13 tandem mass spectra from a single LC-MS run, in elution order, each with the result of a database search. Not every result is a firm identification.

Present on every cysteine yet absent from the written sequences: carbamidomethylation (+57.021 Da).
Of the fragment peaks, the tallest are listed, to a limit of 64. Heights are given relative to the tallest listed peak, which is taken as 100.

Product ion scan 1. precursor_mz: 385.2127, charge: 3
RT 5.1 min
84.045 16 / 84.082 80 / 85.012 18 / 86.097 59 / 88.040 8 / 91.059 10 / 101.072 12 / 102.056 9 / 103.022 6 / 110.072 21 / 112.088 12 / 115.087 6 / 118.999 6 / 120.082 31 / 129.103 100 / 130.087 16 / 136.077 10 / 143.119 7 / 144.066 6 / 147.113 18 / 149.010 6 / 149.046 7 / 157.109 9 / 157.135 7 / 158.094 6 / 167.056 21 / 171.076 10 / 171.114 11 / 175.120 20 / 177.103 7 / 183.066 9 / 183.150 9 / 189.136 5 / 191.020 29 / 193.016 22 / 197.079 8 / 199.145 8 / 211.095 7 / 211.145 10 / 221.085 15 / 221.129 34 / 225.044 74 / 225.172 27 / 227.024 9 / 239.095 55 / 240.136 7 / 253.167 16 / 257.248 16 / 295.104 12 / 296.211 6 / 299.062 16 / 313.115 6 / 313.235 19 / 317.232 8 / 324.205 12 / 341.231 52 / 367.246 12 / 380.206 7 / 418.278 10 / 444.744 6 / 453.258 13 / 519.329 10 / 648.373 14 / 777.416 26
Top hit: TFKEETTK[+14.0157]R
How sure: 75%
Other candidates: other (confidence 25%)
Annotated peaks: immonium E-H2O (84.045) | immonium K-NH3 (84.082) | immonium E (102.056) | immonium R-NH3 (112.088) | immonium F (120.082) | y1-H2O (157.109) | y1-NH3 (158.094) | y1 (175.120) | a2 (221.129) | y2 (317.232) | y6-H2O^2 (380.206) | y3 (418.278) | y7-NH3^2 (444.744) | y7^2 (453.258) | y4 (519.329) | y5 (648.373) | y6 (777.416)

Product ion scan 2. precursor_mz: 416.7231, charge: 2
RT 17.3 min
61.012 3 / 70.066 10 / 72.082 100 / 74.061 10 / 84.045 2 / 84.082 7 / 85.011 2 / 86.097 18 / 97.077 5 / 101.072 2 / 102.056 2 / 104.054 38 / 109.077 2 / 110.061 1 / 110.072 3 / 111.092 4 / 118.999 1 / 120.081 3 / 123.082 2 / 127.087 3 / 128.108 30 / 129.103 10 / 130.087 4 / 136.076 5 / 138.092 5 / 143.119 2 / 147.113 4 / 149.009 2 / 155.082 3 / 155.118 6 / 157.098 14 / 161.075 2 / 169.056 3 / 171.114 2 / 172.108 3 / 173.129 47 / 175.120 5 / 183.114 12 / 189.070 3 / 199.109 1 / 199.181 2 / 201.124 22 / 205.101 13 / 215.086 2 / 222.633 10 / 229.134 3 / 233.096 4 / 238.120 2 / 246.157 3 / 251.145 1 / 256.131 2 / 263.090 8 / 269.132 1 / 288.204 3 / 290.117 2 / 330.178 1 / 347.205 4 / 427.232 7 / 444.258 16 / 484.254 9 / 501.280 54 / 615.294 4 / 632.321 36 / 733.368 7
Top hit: VTMGPTGR[+14.0157]
How sure: 80%
Other candidates: other (confidence 20%)
Annotated peaks: immonium P (70.066) | immonium V (72.082) | immonium T (74.061) | immonium M (104.054) | internal GP-CO (127.087) | internal GP (155.082) | internal MG-CO (161.075) | internal PT-CO (171.114) | y1-NH3 (172.108) | a2 (173.129) | b2-H2O (183.114) | internal MG (189.070) | internal PT (199.109) | b2 (201.124) | internal TM-CO (205.101) | internal TM-H2O (215.086) | y4^2 (222.633) | y2-NH3 (229.134) | internal TM (233.096) | internal GPT-H2O (238.120) | y2 (246.157) | y5^2 (251.145) | internal GPT (256.131) | internal TMG (290.117) | y3-NH3 (330.178) | y3 (347.205) | y4-NH3 (427.232) | y4 (444.258) | y5-NH3 (484.254) | y5 (501.280) | y6-NH3 (615.294) | y6 (632.321) | y7 (733.368)

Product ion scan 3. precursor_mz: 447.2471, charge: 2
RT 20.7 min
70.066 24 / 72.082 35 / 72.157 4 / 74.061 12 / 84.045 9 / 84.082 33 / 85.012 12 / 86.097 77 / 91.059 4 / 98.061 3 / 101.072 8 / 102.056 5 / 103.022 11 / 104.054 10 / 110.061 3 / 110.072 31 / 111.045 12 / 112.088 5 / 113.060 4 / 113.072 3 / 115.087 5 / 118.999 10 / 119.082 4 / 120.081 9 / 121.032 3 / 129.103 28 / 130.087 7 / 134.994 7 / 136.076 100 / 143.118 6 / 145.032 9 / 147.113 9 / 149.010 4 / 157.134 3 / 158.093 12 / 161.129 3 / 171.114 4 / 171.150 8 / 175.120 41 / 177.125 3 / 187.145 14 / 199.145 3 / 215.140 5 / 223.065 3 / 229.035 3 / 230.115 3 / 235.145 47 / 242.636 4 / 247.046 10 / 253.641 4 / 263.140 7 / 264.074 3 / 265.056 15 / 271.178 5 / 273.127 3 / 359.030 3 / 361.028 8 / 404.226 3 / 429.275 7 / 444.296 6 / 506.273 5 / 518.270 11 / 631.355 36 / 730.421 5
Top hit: YVLNQTR
How sure: 95%
Bond coverage: 5 of 6
Termini: one end was not made by the enzyme
Annotated peaks: immonium V (72.082) | immonium T (74.061) | immonium Q-NH3 (84.045) | immonium L/I (86.097) | immonium Q (101.072) | immonium R-NH3 (112.088) | immonium Y (136.076) | y1-NH3 (158.093) | y1 (175.120) | internal QT (230.115) | a2 (235.145) | b2 (263.140) | y3 (404.226) | y4 (518.270) | y5 (631.355) | y6 (730.421)

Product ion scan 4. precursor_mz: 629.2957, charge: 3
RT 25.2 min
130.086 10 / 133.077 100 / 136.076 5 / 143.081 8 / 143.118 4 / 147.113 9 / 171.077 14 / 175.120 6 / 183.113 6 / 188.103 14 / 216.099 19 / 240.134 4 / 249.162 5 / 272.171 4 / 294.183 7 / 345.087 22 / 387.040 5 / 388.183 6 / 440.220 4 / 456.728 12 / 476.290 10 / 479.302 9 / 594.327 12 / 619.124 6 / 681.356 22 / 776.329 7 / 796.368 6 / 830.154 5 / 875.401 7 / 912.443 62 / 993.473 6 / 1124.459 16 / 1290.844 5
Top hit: NTGMKDEVNTDSN[+0.9840]GKFK
How sure: 98%
Bond coverage: 9 of 16
Organism: Kuenenia stuttgartiensis
Annotated peaks: y1-NH3 (130.086) | y1 (147.113) | a2 (188.103) | b2 (216.099) | y2 (294.183) | internal SN[+0.9840]GK (388.183) | y8-H2O^2 (440.220) | y4 (479.302) | y5 (594.327) | y6 (681.356) | b7 (776.329) | y7 (796.368) | b8 (875.401) | y9-H2O (993.473)

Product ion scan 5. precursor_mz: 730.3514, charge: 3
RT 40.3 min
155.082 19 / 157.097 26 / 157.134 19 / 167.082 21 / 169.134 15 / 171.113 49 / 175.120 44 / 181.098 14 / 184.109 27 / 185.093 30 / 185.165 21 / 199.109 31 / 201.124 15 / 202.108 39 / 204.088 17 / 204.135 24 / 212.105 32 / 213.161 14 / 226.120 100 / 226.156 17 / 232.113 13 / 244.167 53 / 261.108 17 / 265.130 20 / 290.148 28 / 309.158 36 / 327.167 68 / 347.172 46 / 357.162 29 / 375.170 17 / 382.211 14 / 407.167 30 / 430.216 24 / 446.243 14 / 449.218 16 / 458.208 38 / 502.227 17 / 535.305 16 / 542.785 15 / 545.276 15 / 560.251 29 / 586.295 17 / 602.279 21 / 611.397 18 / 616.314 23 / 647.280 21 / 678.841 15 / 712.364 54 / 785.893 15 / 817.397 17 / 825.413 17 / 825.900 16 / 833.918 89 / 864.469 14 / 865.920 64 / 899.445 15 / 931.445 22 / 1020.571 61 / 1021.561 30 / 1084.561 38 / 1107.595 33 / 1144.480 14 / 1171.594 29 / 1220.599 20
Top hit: TPQMPGGYGQSPTGGRPM[+15.9949]QPK isolated at M+1
How sure: 90%
Bond coverage: 9 of 20
Annotated peaks: a2 (171.113) | b2-H2O (181.098) | b2 (199.109) | internal PGG (212.105) | y2-H2O (226.156) | y2 (244.167) | b3-H2O (309.158) | b3 (327.167) | internal PQM (357.162) | internal PGGY (375.170) | a4 (430.216) | b4 (458.208) | y10^2 (542.785) | internal PGGYGQ (560.251) | y11^2 (586.295) | y5 (616.314) | y13^2 (678.841) | y16^2 (817.397) | y17-CH4SO^2 (833.918) | y17^2 (865.920) | y18-CH4SO^2 (899.445) | y18^2 (931.445) | y10 (1084.561) | y11-CH4SO (1107.595) | y11 (1171.594)

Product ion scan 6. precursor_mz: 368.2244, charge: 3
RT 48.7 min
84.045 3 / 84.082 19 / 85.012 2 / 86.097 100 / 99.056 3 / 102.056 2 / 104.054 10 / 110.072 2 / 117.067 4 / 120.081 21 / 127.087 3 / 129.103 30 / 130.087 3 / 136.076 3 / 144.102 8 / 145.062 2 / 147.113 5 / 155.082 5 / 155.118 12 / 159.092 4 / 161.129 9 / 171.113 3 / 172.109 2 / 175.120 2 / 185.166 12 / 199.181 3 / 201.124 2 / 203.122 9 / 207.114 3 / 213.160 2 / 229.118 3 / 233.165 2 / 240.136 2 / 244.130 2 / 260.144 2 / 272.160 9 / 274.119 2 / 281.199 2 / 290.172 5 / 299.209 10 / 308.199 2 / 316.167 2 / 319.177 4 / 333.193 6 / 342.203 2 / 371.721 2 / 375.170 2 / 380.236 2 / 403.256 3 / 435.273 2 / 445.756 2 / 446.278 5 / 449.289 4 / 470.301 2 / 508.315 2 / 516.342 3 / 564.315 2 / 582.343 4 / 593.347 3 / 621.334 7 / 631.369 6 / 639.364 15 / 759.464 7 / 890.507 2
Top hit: IVMKDLIE[+14.0157]K
How sure: 90%
Bond coverage: 7 of 8
Organism: Kuenenia stuttgartiensis
Annotated peaks: immonium K-NH3 (84.082) | immonium L/I (86.097) | immonium M (104.054) | y1-H2O (129.103) | y1-NH3 (130.087) | y1 (147.113) | a2 (185.166) | internal DL-CO (201.124) | b2 (213.160) | internal DL (229.118) | internal KD (244.130) | internal MK (260.144) | y2-H2O (272.160) | y2 (290.172) | internal DLI (342.203) | y6-NH3^2 (371.721) | internal MKD (375.170) | y6^2 (380.236) | y3 (403.256) | y7^2 (445.756) | internal KDLI (470.301) | y4 (516.342) | y5 (631.369) | y6 (759.464) | y7 (890.507)

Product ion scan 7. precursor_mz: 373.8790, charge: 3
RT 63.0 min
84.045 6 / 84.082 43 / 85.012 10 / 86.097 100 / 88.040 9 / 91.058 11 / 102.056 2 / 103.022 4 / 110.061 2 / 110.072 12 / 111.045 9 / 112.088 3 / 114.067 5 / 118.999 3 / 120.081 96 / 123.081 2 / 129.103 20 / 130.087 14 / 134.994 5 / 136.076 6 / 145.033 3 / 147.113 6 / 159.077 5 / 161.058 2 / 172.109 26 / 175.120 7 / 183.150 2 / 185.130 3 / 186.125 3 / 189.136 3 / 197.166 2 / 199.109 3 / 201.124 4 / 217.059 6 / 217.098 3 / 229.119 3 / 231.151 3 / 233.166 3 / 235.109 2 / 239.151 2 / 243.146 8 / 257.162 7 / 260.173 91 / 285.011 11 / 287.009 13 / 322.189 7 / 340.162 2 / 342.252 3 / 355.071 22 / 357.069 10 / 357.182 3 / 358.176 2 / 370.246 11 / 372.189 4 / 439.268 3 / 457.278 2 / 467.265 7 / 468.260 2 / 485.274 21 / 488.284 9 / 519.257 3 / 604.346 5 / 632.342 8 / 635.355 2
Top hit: KGALDFLDAR[+14.0157]
How sure: 90%
Bond coverage: 7 of 9
Organism: Kuenenia stuttgartiensis
Annotated peaks: immonium K-NH3 (84.082) | immonium L/I (86.097) | immonium D (88.040) | immonium F (120.081) | y1-NH3 (172.109) | internal AL (185.130) | b2 (186.125) | y1 (189.136) | internal LD-CO (201.124) | internal LD (229.119) | b3-H2O (239.151) | y2-NH3 (243.146) | b3 (257.162) | y2 (260.173) | a4 (342.252) | y3-NH3 (358.176) | b4 (370.246) | a5 (457.278) | b5-H2O (467.265) | b5 (485.274) | y4 (488.284) | a6 (604.346) | b6 (632.342) | y5 (635.355)

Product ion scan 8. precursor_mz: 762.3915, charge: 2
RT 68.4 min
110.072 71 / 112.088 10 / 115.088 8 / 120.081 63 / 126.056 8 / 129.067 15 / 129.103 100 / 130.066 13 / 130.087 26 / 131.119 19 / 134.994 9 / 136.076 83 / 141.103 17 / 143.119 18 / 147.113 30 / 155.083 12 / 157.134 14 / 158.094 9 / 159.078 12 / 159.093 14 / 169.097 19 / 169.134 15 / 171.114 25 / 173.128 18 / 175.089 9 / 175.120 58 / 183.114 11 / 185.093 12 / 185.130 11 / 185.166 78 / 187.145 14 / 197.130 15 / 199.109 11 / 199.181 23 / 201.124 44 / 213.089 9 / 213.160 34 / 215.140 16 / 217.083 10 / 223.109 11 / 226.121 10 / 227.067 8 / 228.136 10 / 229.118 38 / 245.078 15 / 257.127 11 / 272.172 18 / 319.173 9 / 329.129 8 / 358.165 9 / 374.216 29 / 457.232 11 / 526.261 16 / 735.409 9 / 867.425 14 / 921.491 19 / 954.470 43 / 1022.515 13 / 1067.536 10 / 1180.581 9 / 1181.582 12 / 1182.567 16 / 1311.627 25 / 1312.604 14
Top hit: none found

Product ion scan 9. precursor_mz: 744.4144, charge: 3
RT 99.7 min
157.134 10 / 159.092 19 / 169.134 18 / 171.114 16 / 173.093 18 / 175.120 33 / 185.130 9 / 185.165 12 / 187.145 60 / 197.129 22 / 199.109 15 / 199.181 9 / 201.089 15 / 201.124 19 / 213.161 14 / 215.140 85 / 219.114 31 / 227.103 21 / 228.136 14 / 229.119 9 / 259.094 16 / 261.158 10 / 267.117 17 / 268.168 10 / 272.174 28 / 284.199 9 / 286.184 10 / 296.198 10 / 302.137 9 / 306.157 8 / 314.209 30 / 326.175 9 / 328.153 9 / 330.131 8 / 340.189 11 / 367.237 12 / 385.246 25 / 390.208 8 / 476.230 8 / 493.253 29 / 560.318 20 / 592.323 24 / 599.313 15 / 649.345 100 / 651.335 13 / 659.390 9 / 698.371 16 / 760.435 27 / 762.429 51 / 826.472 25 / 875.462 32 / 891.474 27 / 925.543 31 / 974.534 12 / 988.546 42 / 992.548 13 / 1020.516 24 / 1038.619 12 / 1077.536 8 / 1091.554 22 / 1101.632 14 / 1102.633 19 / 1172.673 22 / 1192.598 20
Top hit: KVPTETGLVITAEEIGVNFGR isolated at M+1
How sure: 99%
Bond coverage: 11 of 20
Annotated peaks: y1 (175.120) | internal VIT-H2O (296.198) | internal TAE (302.137) | internal VIT (314.209) | internal PTE (328.153) | internal AEE (330.131) | internal VITA (385.246) | y4-NH3 (476.230) | y4 (493.253) | y5 (592.323) | y6 (649.345) | y7 (762.429) | b8 (826.472) | y8 (891.474) | b9 (925.543) | y9 (1020.516) | b10 (1038.619) | y10 (1091.554) | y11 (1192.598)

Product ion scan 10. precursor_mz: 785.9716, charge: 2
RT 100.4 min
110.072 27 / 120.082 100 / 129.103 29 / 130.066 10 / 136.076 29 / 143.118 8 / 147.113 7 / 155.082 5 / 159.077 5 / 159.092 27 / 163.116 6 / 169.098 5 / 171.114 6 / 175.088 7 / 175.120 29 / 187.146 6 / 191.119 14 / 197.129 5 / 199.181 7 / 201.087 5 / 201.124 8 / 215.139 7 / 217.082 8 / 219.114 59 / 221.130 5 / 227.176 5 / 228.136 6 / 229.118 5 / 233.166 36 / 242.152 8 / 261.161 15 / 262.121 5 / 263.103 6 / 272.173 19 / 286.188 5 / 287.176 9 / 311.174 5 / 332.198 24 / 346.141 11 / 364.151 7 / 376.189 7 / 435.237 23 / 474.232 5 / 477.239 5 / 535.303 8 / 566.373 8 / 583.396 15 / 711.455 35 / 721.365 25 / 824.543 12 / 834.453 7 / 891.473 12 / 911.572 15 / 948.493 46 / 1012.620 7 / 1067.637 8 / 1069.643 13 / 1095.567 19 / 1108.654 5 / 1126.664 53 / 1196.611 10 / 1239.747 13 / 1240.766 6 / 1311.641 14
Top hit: no reliable match

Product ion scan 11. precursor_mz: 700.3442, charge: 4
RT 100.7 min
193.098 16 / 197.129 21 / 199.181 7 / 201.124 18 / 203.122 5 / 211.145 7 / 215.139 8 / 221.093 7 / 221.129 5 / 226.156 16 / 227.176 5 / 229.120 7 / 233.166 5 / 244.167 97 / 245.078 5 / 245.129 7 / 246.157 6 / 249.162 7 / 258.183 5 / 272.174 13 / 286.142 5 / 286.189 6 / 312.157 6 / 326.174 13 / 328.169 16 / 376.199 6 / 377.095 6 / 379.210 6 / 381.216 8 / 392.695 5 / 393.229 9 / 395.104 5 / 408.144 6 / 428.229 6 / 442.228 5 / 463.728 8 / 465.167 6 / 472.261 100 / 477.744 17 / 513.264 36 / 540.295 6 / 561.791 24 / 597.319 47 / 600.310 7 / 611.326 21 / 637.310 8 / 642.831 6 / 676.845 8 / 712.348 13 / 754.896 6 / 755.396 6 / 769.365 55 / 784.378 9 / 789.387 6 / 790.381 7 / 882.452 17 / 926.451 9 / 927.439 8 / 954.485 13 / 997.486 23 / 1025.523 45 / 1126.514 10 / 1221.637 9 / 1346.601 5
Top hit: VHREDFVAAPVMVGYEDLGDGFFAR isolated at M+1
How sure: 99%
Bond coverage: 19 of 24
Organism: Kuenenia stuttgartiensis
Annotated peaks: internal GY-CO (193.098) | internal PV (197.129) | internal DL-CO (201.124) | internal GY (221.093) | internal DL (229.120) | internal ED (245.078) | y2 (246.157) | internal DLG (286.142) | internal PVM (328.169) | y3-NH3 (376.199) | b6^2 (392.695) | y3 (393.229) | internal YED (408.144) | b7^2 (442.228) | internal GYED (465.167) | b8^2 (477.744) | b9^2 (513.264) | y4 (540.295) | b10^2 (561.791) | y5 (597.319) | b11^2 (611.326) | b5 (637.310) | b12^2 (676.845) | y6 (712.348) | b14^2 (754.896) | b14^2 isotope (755.396) | y7 (769.365) | b6 (784.378) | y8 (882.452) | b8 (954.485) | y9 (997.486) | b9 (1025.523) | y10 (1126.514) | b11 (1221.637) | y12 (1346.601)

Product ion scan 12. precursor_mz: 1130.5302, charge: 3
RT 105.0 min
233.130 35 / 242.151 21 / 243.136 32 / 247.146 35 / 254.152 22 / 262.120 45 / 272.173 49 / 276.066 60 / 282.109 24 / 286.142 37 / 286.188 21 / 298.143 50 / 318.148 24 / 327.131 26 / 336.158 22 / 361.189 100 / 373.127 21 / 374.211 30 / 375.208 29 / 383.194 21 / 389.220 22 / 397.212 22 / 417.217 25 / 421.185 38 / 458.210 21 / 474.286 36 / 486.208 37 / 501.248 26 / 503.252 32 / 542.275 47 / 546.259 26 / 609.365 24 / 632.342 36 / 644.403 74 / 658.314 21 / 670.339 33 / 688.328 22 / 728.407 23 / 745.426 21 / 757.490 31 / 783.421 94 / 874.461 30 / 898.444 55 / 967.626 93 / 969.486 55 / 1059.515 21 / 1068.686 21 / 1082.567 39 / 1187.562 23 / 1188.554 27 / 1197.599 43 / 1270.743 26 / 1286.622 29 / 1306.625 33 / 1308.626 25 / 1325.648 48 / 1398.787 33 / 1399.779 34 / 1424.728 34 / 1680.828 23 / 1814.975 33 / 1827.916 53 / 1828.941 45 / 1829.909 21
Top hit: DCPLYEGQ[+0.9840]YGAAHVFQQVQDLADIQGFYR
How sure: 45%
Other candidates: DCPLYEGQYGAAHVFQQVQDLADIQGFYR isolated at M+1 (confidence 40%); other (confidence 15%)
Annotated peaks under the best match: b2 (276.066) | internal PLY (374.211) | internal VFQ (375.208) | a4 (458.210) | b4 (486.208) | internal PLYE (503.252) | y4 (542.275) | y5 (670.339) | y6 (783.421) | y7 (898.444) | y8 (969.486) | y9 (1082.567) | y10 (1197.599) | y23^2 (1306.625) | y11-NH3 (1308.626) | y11 (1325.648) | y12 (1424.728) | y14 (1680.828) | y15 (1827.916)

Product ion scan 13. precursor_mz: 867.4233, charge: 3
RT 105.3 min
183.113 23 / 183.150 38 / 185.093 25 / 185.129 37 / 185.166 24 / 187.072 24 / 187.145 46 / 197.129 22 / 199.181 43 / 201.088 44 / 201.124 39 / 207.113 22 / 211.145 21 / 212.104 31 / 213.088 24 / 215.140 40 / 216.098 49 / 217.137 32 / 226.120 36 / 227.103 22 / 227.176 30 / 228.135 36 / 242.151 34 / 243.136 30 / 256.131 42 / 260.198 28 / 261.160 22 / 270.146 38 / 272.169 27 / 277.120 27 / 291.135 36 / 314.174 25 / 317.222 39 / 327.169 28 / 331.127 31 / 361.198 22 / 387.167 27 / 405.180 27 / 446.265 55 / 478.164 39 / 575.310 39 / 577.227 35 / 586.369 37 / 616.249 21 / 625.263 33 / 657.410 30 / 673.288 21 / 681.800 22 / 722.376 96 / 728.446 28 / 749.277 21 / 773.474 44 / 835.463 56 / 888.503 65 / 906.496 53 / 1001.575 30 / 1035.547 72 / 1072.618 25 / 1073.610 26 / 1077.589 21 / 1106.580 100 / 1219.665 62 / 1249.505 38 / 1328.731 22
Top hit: TNDM[+15.9949]VGDGTSTATILAEAIFEEGLK isolated at M+1
How sure: 90%
Other candidates: TNDM[+15.9949]VGDGTSTATLLAEAIFEEGLK isolated at M+1 (confidence 5%)
Bond coverage: 15 of 24
Annotated peaks under the best match: b2 (216.098) | y2 (260.198) | internal LAE (314.174) | y3 (317.222) | b3 (331.127) | y4 (446.265) | b4 (478.164) | y5 (575.310) | b5 (577.227) | b6-H2O (616.249) | y6 (722.376) | b7 (749.277) | y7 (835.463) | y8-H2O (888.503) | y8 (906.496) | y9 (1035.547) | y10 (1106.580) | y11 (1219.665) | b13-H2O (1249.505)

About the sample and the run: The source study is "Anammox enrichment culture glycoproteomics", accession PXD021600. Species in the dataset: Candidatus Kuenenia stuttgartensis and Candidatus Brocadia sapporoensis. Peptides were generated by digestion with trypsin. Run on Q Exactive, fragmented with HCD.